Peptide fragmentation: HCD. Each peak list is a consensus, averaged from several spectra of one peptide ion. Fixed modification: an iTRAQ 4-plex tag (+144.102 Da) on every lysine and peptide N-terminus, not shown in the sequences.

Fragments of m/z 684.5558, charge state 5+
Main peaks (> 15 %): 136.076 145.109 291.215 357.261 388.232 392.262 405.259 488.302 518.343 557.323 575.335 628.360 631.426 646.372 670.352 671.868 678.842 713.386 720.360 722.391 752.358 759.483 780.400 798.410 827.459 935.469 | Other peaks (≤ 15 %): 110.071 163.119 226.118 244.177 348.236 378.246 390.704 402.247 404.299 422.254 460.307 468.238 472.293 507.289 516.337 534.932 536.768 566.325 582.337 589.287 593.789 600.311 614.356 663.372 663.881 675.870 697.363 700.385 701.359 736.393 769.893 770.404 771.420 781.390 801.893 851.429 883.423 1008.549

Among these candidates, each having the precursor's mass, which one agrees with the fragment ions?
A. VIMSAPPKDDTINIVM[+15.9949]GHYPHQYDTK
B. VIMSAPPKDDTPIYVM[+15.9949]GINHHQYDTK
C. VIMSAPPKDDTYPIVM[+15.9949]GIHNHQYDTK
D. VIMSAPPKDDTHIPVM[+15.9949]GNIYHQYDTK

It is B, VIMSAPPKDDTPIYVM[+15.9949]GINHHQYDTK. Count of matched b and y ions: 15 for A, 24 for B, 20 for C and 15 for D.

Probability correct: 0.99
Marked peaks:
392.262,y2
628.360,b5-H2O
291.215,y1
678.842,y10++
557.323,b4-H2O
827.459,b13++
798.410,y5
670.352,y4
488.302,b3
722.391,b11++
713.386,b11-H2O++
646.372,b5
136.076,Y immonium
752.358,y11++
145.109,whole tag
720.360,y11-CH4SO++
671.868,b10++
357.261,b2
575.335,b4
780.400,y5-H2O
388.232,internal KD
935.469,y6
851.429,y13-CH4SO++
801.893,y12++
593.789,y8++
507.289,y3
697.363,internal PPKDD
781.390,y5-NH3
770.404,y12-CH4SO++ iso1
536.768,y7++
883.423,y13++
244.177,b1
769.893,y12-CH4SO++
110.071,H immonium
600.311,internal PKDD
460.307,a3
390.704,y5-H2O++
468.238,y6++
534.932,y12+++
701.359,internal PKDDT
589.287,y13+++
582.337,internal PPKD
614.356,b9++